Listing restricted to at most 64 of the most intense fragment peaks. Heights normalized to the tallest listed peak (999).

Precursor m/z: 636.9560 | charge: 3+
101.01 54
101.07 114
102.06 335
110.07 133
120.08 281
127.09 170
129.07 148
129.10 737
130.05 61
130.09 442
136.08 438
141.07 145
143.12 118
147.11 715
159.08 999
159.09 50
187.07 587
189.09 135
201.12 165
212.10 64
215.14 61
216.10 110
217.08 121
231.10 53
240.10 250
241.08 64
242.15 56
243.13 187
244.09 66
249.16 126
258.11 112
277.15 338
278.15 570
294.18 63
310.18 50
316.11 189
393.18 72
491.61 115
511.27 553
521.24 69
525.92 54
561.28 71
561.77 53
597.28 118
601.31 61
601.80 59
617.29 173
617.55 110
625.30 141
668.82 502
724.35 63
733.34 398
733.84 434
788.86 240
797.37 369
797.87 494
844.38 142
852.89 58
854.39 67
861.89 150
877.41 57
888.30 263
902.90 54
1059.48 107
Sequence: DAEQESQMRAEIQDMK - high
Molecular formula: C75H125N23O31S2
Calculated mass: 1907.8353 Da
Mass error: +5.7 ppm
Intensity explained: 68%
Bonds covered: 10 of 15
Protein: Guided entry of tail-anchored proteins factor 1 (GET1, O00258)
Residues: 42-57
Protein's organism: Homo sapiens
Identified fragments:
101.01 54 unknown
101.07 114 Imm-Q
102.06 335 Imm-E
110.07 133 unknown
120.08 281 unknown
127.09 170 unknown
129.07 148 unknown
129.10 737 y1-H2O
130.05 61 unknown
130.09 442 y1-NH3
136.08 438 unknown
141.07 145 unknown
143.12 118 unknown
147.11 715 y1
159.08 999 a2
159.09 50 unknown
187.07 587 b2
189.09 135 int ES-CO
201.12 165 unknown
212.10 64 unknown
215.14 61 int EI-CO
216.10 110 int SQ
217.08 121 int ES
231.10 53 unknown
240.10 250 int EQ-H2O
241.08 64 unknown
242.15 56 int IQ
243.13 187 int EI
244.09 66 int QD
249.16 126 unknown
258.11 112 int EQ
277.15 338 unknown
278.15 570 y2
294.18 63 unknown
310.18 50 unknown
316.11 189 b3
393.18 72 y3
491.61 115 unknown
511.27 553 unknown
521.24 69 y4
525.92 54 unknown
561.28 71 y9++
561.77 53 unknown
597.28 118 unknown
601.31 61 unknown
601.80 59 unknown
617.29 173 y5-NH3
617.55 110 unknown
625.30 141 y10++
668.82 502 y11++
724.35 63 y12-H2O++
733.34 398 y12++
733.84 434 y12++ isotope
788.86 240 y13-NH3++
797.37 369 y13++
797.87 494 y13++ isotope
844.38 142 unknown
852.89 58 y14-H2O++
854.39 67 unknown
861.89 150 y14++
877.41 57 unknown
888.30 263 unknown
902.90 54 unknown
1059.48 107 unknown

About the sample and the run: Source species: Homo sapiens. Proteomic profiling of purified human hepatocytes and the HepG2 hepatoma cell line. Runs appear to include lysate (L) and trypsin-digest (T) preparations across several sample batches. Recorded for this sample: method: Q Exactive, LC-MS/MS. Digestion was done with trypsin. Fragmentation = HCD.